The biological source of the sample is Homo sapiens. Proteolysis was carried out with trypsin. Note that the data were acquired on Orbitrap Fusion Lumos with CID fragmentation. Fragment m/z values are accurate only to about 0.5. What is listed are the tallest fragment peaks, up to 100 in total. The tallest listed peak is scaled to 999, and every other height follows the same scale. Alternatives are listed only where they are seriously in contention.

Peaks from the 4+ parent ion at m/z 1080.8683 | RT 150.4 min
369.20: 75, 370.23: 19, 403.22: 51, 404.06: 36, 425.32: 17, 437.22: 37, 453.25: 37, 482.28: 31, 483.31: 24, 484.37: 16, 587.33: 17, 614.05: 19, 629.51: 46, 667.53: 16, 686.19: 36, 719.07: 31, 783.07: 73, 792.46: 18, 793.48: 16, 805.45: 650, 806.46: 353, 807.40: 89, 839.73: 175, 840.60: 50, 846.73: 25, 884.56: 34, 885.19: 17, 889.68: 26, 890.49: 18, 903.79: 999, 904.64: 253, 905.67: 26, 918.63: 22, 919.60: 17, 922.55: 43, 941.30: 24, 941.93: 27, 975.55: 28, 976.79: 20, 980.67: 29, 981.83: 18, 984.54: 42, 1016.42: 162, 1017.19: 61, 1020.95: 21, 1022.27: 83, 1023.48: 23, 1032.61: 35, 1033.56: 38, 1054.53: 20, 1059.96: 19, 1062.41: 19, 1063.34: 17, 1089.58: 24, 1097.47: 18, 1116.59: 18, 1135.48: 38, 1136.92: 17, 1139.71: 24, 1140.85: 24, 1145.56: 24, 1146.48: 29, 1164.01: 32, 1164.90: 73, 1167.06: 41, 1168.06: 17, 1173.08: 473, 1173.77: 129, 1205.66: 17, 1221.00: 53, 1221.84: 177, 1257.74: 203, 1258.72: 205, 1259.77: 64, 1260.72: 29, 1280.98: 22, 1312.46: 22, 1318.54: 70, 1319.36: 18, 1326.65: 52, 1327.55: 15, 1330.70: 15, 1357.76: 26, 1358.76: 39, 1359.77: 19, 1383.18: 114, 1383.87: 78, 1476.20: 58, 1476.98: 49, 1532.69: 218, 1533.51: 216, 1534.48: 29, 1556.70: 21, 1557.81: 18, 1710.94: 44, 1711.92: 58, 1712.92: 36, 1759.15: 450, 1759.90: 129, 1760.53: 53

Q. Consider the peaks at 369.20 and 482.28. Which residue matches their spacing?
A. They sit 113.08 apart, and that matches leucine or isoleucine (L/I) (residue mass 113.08).

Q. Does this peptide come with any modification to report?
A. Yes, the peptide carries a TMT 6/10/11-plex tag on the N-terminus and a TMT 6/10/11-plex tag on K1.

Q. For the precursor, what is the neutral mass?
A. The expression (m/z − 1.00728) × 4 evaluates to 4319.444 Da.

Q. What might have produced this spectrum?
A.
#1 [TMT6plex]-K[TMT6plex]PGILGDSPLGALQPGAQPANPLLGELPAGGGLPPELPPR: 99%

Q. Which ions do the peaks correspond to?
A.
| m/z | ion |
|---|---|
| 369.20 | y3 |
| 370.23 | y3 iso1 |
| 482.28 | y4 |
| 629.51 | y13²⁺ |
| 719.07 | b10²⁺ |
| 783.07 | b12²⁺ |
| 805.45 | y7 |
| 806.46 | y7 iso1 |
| 839.73 | b13²⁺ |
| 903.79 | b14²⁺ |
| 918.63 | y8 |
| 975.55 | y9 |
| 980.67 | b16²⁺ |
| 1016.42 | b17²⁺ |
| 1032.61 | y10 |
| 1089.58 | y11 |
| 1139.71 | b7 |
| 1145.56 | y23²⁺ |
| 1257.74 | y13 |
| 1383.18 | b24²⁺ |
| 1532.69 | b27²⁺ |
| 1556.70 | y16 |
| 1557.81 | y16 iso1 |

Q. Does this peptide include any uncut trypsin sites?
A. Zero missed sites.

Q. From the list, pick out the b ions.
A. b7, b10, b12, b13, b14, b16, b17, b24 and b27.

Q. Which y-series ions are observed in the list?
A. y3, y4, y7, y8, y9, y10, y11, y13, y16 and y23.